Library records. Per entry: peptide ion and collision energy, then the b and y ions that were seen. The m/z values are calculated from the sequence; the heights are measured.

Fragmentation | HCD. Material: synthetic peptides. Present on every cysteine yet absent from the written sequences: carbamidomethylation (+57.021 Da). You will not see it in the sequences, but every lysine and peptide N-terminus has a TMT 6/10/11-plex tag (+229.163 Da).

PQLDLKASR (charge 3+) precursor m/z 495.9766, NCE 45
- 175.119 0.920 y1
- 262.151 0.140 y2
- 327.223 0.020 b1
- 333.188 0.170 y3
- 345.727 0.040 y4^2
- 402.269 0.640 y5^2
- 455.282 0.770 b2
- 459.782 0.040 y6^2
- 516.324 0.080 y7^2
- 568.366 0.220 b3
- 577.371 0.220 b6^2
- 580.353 0.030 y8^2
- 612.889 0.030 b7^2
- 683.393 1.000 b4
- 690.446 0.060 y4
- 796.477 0.150 b5
- 803.530 0.190 y5
- 918.557 0.140 y6
- 1031.641 0.120 y7
- 1159.700 0.150 y8

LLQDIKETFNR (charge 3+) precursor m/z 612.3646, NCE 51
- 175.119 0.750 y1
- 289.162 0.120 y2
- 343.254 1.000 b1
- 436.230 0.130 y3
- 456.338 0.540 b2
- 512.293 0.020 y6^2
- 537.278 0.300 y4
- 568.835 0.040 y7^2
- 584.397 0.200 b3
- 585.387 0.120 b6^2
- 649.908 0.040 b7^2
- 666.321 0.110 y5
- 699.424 0.930 b4
- 700.432 0.250 b8^2
- 812.508 0.110 b5
- 1023.578 0.020 y6
- 1136.662 0.020 y7
- 1251.689 0.010 y8

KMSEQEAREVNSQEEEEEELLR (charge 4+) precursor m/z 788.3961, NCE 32
- 175.119 0.340 y1
- 288.203 0.050 y2
- 294.218 0.060 b1^2
- 359.738 0.040 b2^2
- 401.287 0.150 y3
- 467.775 0.070 b4^2
- 516.613 0.030 b9^3
- 530.330 0.130 y4
- 531.805 0.080 b5^2
- 596.326 0.200 b6^2
- 616.661 0.060 b12^3
- 631.844 0.040 b7^2
- 659.372 0.250 y5
- 702.361 0.240 b14^3
- 745.376 0.180 b15^3
- 788.415 1.000 y6
- 831.404 0.100 b17^3
- 874.418 0.050 b18^3
- 917.457 0.220 y7
- 980.466 0.060 y16^2
- 1046.500 0.140 y8
- 1175.543 0.080 y9